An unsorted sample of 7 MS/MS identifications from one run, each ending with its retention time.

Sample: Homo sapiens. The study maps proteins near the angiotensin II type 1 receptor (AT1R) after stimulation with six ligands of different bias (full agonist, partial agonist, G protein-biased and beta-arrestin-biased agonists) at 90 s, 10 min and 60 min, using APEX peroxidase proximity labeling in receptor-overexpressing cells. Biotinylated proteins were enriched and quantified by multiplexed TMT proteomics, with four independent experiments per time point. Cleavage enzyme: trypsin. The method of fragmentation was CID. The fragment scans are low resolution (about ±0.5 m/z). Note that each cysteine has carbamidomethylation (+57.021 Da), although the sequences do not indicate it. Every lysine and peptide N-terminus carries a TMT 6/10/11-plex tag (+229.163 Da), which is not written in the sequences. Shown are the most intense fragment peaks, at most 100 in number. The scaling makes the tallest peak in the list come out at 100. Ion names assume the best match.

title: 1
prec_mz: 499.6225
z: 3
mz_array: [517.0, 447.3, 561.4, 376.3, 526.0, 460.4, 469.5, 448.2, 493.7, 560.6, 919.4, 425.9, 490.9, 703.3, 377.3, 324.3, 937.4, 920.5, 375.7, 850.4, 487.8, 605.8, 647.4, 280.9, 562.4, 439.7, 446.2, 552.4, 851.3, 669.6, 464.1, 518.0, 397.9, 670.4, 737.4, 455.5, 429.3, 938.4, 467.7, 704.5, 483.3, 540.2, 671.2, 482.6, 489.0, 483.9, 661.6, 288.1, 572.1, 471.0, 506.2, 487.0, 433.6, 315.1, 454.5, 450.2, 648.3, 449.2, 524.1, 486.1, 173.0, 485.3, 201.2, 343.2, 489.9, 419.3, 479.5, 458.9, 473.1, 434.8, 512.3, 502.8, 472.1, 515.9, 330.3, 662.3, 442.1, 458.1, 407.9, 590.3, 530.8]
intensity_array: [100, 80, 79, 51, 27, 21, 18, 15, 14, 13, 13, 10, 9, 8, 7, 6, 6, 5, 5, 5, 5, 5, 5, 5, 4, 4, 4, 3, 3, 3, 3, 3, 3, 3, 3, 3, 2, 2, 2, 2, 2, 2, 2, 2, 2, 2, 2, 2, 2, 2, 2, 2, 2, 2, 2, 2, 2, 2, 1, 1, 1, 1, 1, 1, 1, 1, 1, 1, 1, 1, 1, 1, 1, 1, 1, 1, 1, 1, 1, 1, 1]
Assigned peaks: 376.3 -> y(1) +K; 447.3 -> y(2) +A; 280.9 -> y(3)++ +L; 647.4 -> y(4) +S; 324.3 -> y(4)++; 397.9 -> y(5)++ +F; 605.8 -> y(9)++; 703.3 -> b(5); 850.4 -> b(6) +F; 425.9 -> b(6)++; 937.4 -> b(7) +S; 469.5 -> b(7)++; 526.0 -> b(8)++ +L; 561.4 -> b(9)++ +A; 919.4 -> b(7)-H2O; 460.4 -> b(7)-H2O++; 517.0 -> b(8)-H2O++; 552.4 -> b(9)-H2O++; 493.7 -> p-H2O+++; 377.3 -> y(1) isotope; 448.2 -> y(2) isotope; 648.3 -> y(4) isotope; 704.5 -> b(5) isotope; 851.3 -> b(6) isotope; 920.5 -> b(7)-H2O isotope; 938.4 -> b(7) isotope
ID: GLGDMFSLAK 99%
tR = 61.6 min

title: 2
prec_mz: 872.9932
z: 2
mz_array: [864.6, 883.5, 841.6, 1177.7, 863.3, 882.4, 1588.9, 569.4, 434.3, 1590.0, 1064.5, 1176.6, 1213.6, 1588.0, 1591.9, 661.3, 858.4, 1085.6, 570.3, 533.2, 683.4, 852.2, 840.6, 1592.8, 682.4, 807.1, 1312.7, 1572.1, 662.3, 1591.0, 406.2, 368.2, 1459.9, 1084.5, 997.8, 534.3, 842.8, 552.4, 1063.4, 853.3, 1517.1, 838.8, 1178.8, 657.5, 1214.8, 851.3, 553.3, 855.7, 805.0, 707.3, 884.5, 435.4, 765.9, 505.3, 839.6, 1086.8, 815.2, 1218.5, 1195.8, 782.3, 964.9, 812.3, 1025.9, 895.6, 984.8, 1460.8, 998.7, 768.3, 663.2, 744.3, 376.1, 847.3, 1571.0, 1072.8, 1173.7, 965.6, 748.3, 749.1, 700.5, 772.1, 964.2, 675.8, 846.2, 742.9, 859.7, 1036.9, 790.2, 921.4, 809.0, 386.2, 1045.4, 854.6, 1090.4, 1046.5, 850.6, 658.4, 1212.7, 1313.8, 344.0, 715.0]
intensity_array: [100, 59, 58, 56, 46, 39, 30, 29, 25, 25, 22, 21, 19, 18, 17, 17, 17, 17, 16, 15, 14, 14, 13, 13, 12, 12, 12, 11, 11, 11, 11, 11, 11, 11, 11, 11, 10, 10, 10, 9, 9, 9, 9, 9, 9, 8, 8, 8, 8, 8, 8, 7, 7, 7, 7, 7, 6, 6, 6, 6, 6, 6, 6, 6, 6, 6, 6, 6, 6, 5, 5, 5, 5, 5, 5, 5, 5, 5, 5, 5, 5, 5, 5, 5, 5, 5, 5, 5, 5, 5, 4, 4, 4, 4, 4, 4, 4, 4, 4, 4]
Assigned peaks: 569.4 -> y(5); 682.4 -> y(6) +L; 882.4 -> y(8) +TV; 1084.5 -> y(10) +SD; 1212.7 -> y(11) +Q; 434.3 -> b(2) +GF; 533.2 -> b(3) +V; 661.3 -> b(4) +Q; 748.3 -> b(5) +S; 863.3 -> b(6) +D; 1063.4 -> b(8) +TV; 1176.6 -> b(9) +L; 1571.0 -> b(13); 368.2 -> y(3)-NH3; 1045.4 -> b(8)-H2O; 406.2 -> a(2); 505.3 -> a(3); 435.4 -> b(2) isotope
ID: GFVQSDTVLPSPIR 99%
tR = 47.5 min

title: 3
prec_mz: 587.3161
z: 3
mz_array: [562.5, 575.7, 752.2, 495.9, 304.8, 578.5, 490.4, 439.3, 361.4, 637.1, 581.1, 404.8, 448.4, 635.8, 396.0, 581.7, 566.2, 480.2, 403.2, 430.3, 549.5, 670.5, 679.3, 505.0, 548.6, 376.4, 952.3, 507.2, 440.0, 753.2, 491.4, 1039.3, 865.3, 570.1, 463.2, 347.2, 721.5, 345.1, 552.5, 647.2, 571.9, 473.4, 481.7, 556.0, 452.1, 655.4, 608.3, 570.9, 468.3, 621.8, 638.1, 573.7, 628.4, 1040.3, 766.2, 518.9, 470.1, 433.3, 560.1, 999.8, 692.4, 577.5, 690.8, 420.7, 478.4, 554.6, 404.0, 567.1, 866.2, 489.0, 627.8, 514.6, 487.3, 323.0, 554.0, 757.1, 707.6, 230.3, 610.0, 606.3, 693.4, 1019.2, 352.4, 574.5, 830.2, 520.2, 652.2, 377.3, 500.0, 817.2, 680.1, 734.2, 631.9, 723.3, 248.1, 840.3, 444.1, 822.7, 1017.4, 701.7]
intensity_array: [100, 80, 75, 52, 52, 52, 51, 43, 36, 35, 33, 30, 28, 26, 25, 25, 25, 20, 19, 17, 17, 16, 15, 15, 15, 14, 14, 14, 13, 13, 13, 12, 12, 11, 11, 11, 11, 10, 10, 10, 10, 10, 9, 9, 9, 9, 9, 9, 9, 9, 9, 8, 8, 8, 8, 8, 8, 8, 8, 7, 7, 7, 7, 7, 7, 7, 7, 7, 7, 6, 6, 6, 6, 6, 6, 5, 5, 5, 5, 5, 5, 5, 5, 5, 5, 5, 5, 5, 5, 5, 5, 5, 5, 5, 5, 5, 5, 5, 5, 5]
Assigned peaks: 403.2 -> y(4); 490.4 -> y(5) +S; 637.1 -> y(6) +F; 752.2 -> y(7) +D; 865.3 -> y(8) +I; 433.3 -> y(8)++; 952.3 -> y(9) +S; 1039.3 -> y(10) +S; 520.2 -> y(10)++; 473.4 -> y(13)+++ +HQL; 480.2 -> b(2) +LH; 608.3 -> b(3) +Q; 304.8 -> b(3)++; 721.5 -> b(4) +L; 361.4 -> b(4)++; 404.8 -> b(5)++ +S; 448.4 -> b(6)++ +S; 505.0 -> b(7)++ +I; 562.5 -> b(8)++ +D; 635.8 -> b(9)++ +F; 679.3 -> b(10)++ +S; 495.9 -> b(7)-H2O++; 491.4 -> y(5) isotope; 638.1 -> y(6) isotope; 753.2 -> y(7) isotope; 866.2 -> y(8) isotope; 1040.3 -> y(10) isotope
ID: LHQLSSIDFSGGNR 99%
tR = 27.0 min

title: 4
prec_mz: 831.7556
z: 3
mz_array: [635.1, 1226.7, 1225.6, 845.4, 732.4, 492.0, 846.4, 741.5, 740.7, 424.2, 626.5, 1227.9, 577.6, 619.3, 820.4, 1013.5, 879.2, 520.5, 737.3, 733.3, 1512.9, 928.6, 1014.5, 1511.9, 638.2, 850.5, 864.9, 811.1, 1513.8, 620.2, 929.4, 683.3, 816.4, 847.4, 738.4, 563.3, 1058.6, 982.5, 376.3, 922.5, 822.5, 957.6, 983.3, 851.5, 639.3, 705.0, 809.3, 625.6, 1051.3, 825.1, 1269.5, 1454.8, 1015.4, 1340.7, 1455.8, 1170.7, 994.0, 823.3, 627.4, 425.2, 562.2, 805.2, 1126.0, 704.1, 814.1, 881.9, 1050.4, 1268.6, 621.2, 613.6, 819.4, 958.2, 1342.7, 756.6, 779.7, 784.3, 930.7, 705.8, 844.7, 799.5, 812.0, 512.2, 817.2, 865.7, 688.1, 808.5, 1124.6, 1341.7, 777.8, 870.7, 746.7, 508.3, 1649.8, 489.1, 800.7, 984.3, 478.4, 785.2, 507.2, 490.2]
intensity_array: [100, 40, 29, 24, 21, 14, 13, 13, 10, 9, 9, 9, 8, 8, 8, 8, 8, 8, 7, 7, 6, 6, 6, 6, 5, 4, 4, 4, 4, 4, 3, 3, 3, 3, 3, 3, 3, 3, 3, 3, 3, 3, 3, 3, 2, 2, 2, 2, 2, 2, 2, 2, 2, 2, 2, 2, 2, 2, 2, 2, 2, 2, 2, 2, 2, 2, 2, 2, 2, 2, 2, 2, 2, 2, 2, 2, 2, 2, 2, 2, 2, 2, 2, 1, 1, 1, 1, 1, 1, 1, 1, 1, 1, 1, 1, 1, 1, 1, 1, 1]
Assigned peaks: 638.2 -> y(5); 737.3 -> y(6) +V; 850.5 -> y(7) +I; 1013.5 -> y(8) +Y; 1225.6 -> y(10) +PD; 619.3 -> b(3) +NFQ; 732.4 -> b(4) +I; 845.4 -> b(5) +I; 982.5 -> b(6) +H; 492.0 -> b(6)++; 577.6 -> b(8)++ +GN; 1268.6 -> b(9) +D; 635.1 -> b(9)++; 683.3 -> b(10)++ +P; 740.7 -> b(11)++ +D; 822.5 -> b(12)++ +Y; 928.6 -> b(14)++ +IV; 994.0 -> b(15)++ +M; 626.5 -> b(9)-NH3++; 639.3 -> y(5) isotope; 733.3 -> b(4) isotope; 738.4 -> y(6) isotope; 846.4 -> b(5) isotope; 851.5 -> y(7) isotope; 1014.5 -> y(8) isotope
ID: NFQIIHGNDPDYIVMQFGR 99%
tR = 65.3 min

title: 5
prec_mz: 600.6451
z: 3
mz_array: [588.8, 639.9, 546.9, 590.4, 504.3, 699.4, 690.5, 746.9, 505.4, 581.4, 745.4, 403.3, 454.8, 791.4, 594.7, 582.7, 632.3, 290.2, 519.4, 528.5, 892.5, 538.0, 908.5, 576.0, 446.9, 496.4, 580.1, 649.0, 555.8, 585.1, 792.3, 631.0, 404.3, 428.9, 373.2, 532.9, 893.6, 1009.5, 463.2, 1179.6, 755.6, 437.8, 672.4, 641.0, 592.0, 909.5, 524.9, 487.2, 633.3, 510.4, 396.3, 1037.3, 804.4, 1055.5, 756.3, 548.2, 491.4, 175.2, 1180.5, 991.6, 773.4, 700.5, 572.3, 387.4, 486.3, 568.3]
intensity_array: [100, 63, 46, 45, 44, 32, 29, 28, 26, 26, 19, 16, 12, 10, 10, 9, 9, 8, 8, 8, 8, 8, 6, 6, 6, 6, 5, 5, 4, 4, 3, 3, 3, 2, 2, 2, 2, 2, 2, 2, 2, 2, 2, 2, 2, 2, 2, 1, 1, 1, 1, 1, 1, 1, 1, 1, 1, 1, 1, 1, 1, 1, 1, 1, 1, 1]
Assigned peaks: 290.2 -> y(2) +DR; 403.3 -> y(3) +L; 504.3 -> y(4) +T; 791.4 -> y(7) +TSV; 892.5 -> y(8) +T; 446.9 -> y(8)++; 1055.5 -> y(9) +Y; 528.5 -> y(9)++; 585.1 -> y(10)++ +I; 632.3 -> b(4); 745.4 -> b(5) +I; 373.2 -> b(5)++; 908.5 -> b(6) +Y; 454.8 -> b(6)++; 1009.5 -> b(7) +T; 555.8 -> b(8)++ +T; 649.0 -> b(10)++ +SV; 699.4 -> b(11)++ +T; 519.4 -> y(9)-H2O++; 576.0 -> y(10)-H2O++; 496.4 -> b(7)-H2O++; 546.9 -> b(8)-H2O++; 590.4 -> b(9)-H2O++; 639.9 -> b(10)-H2O++; 746.9 -> b(12)-H2O++; 690.5 -> y(6) or b(11)-H2O++; 594.7 -> p-H2O+++; 404.3 -> y(3) isotope; 633.3 -> b(4) isotope; 792.3 -> y(7) isotope; 893.6 -> y(8) isotope; 909.5 -> b(6) isotope
ID: DTGEIYTTSVTLDR 99%
tR = 27.6 min

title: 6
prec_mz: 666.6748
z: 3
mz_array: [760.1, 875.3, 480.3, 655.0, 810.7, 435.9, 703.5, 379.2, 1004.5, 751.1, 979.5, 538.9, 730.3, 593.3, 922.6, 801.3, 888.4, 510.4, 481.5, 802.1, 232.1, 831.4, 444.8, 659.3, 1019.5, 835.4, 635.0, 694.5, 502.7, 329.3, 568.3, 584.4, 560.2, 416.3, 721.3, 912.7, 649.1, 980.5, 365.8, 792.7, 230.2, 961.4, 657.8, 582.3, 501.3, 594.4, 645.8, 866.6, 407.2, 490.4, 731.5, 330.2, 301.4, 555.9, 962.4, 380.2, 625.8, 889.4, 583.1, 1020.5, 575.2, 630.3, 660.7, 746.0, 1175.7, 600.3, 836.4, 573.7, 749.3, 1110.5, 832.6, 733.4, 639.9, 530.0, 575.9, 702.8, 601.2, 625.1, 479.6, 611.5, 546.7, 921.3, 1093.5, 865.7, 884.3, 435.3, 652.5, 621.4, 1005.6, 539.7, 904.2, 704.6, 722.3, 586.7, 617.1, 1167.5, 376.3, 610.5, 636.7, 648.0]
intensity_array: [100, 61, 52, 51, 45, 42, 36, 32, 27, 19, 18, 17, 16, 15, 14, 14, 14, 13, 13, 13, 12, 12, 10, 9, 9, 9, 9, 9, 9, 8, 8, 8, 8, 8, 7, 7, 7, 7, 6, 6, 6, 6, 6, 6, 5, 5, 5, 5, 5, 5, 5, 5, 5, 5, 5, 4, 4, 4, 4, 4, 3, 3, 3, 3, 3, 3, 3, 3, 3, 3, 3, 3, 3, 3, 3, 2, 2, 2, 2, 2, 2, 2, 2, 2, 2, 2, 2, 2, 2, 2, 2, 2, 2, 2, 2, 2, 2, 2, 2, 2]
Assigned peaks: 232.1 -> y(2) +GR; 379.2 -> y(3) +F; 480.3 -> y(4) +T; 593.3 -> y(5) +I; 721.3 -> y(6) +Q; 835.4 -> y(7) +N; 979.5 -> y(9) +GS; 490.4 -> y(9)++; 1110.5 -> y(10) +M; 555.9 -> y(10)++; 1167.5 -> y(11) +G; 584.4 -> y(11)++; 635.0 -> y(12)++ +T; 560.2 -> b(3) +MAQ; 659.3 -> b(4) +V; 730.3 -> b(5) +A; 831.4 -> b(6) +T; 888.4 -> b(7) +G; 444.8 -> b(7)++; 1019.5 -> b(8) +M; 510.4 -> b(8)++; 538.9 -> b(9)++ +G; 582.3 -> b(10)++ +S; 703.5 -> b(12)++ +NQ; 760.1 -> b(13)++ +I; 810.7 -> b(14)++ +T; 694.5 -> b(12)-H2O++; 751.1 -> b(13)-H2O++; 801.3 -> b(14)-H2O++; 875.3 -> b(15)-H2O++; 380.2 -> y(3) isotope; 481.5 -> y(4) isotope; 594.4 -> y(5) isotope; 722.3 -> y(6) isotope; 731.5 -> b(5) isotope; 832.6 -> b(6) isotope; 836.4 -> y(7) isotope; 889.4 -> b(7) isotope; 980.5 -> y(9) isotope; 1020.5 -> b(8) isotope
ID: MAQVATGMGSNQITFGR 99%
tR = 39.5 min

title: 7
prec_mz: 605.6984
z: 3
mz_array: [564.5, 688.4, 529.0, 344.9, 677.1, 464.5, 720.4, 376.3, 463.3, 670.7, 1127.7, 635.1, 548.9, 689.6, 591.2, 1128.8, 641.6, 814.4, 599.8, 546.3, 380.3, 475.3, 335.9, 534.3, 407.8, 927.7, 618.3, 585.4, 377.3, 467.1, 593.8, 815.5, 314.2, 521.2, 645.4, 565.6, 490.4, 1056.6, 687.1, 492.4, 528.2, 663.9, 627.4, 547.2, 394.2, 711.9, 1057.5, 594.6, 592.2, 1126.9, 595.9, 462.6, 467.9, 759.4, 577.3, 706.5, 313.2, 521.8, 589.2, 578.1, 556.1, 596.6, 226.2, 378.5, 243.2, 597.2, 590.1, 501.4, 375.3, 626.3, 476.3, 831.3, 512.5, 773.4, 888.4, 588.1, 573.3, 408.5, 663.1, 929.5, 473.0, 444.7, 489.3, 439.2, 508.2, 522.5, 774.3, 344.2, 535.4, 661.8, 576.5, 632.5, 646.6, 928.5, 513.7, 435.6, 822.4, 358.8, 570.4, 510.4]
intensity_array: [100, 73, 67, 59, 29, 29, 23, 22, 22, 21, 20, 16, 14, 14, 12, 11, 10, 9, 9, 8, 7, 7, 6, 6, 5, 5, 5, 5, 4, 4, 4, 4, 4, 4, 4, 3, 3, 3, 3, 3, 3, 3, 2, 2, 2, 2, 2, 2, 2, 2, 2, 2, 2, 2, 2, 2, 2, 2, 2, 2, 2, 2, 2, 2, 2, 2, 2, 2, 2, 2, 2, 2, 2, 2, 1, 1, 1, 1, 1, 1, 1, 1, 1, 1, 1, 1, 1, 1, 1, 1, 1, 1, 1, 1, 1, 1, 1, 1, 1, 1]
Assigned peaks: 376.3 -> y(1) +K; 463.3 -> y(2) +S; 534.3 -> y(3) +A; 591.2 -> y(4) +G; 688.4 -> y(5) +P; 344.9 -> y(5)++; 759.4 -> y(6) +A; 380.3 -> y(6)++; 490.4 -> b(2) +IF; 618.3 -> b(3) +Q; 814.4 -> b(5) +PV; 927.7 -> b(6) +I; 464.5 -> b(6)++; 1056.6 -> b(7) +E; 529.0 -> b(7)++; 1127.7 -> b(8) +A; 564.5 -> b(8)++; 641.6 -> b(10)++ +PG; 677.1 -> b(11)++ +A; 720.4 -> b(12)++ +S; 377.3 -> y(1) isotope; 535.4 -> y(3) isotope; 592.2 -> y(4) isotope; 815.5 -> b(5) isotope; 928.5 -> b(6) isotope; 1057.5 -> b(7) isotope; 1128.8 -> b(8) isotope
ID: IFQPVIEAPGASK 99%
tR = 54.3 min